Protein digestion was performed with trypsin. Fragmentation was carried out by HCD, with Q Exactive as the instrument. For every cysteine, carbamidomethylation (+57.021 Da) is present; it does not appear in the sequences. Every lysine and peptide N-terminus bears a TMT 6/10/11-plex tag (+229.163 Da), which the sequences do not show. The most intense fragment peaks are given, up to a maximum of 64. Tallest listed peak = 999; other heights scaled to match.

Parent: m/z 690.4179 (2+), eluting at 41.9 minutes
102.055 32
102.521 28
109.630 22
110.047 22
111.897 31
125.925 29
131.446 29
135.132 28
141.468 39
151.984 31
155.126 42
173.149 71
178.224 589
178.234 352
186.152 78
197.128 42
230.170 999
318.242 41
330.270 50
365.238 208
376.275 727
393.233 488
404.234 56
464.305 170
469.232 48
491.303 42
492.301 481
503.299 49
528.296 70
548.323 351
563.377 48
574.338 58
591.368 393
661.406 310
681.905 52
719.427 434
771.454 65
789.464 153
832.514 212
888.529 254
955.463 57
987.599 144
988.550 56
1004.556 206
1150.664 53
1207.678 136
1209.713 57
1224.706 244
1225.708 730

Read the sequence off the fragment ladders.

The precursor, m/z 690.4179 with charge state 2+, has neutral mass 1378.821 Da.

y ions, from the C-terminus, starting at water plus a proton (19.018):
y1 376.275: +357.257 = K(+229.16)
y2 491.303: +115.028 = D
y3 548.323: +57.020 = G
y4 661.406: +113.083 = L/I
y5 789.464: +128.058 = Q
y6 888.529: +99.065 = V
y7 987.599: +99.070 = V
Difference between MH+ and the last y ion: 392.23 = Y with the terminal +229.16

b series, reading in from the N-terminus, initial value a proton (1.007):
b1 393.233: +392.226 = Y with the terminal +229.16
b2 492.301: +99.068 = V
b3 591.368: +99.067 = V
b4 719.427: +128.059 = Q
b5 832.514: +113.087 = L/I
b7 1004.556: +172.042 = a gap that fits D + G (order open)
Spacing between the final b ion and MH+ minus water: 357.26 = K(+229.16)

The matching sequence is YVVQIGDK, which has a calculated mass of 1378.823 Da. The mass differences alone cannot distinguish L from I.

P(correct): 99%
What each peak is: 230.170 = tag ion | 365.238 = a1+ | 376.275 = y1+ | 393.233 = b1+ | 464.305 = a2+ | 491.303 = y2+ | 492.301 = b2+ | 548.323 = y3+ | 563.377 = a3+ | 591.368 = b3+ | 661.406 = y4+ | 681.905 = parent-NH3++ | 719.427 = b4+ | 771.454 = y5-H2O+ | 789.464 = y5+ | 832.514 = b5+ | 888.529 = y6+ | 987.599 = y7+ | 1004.556 = b7+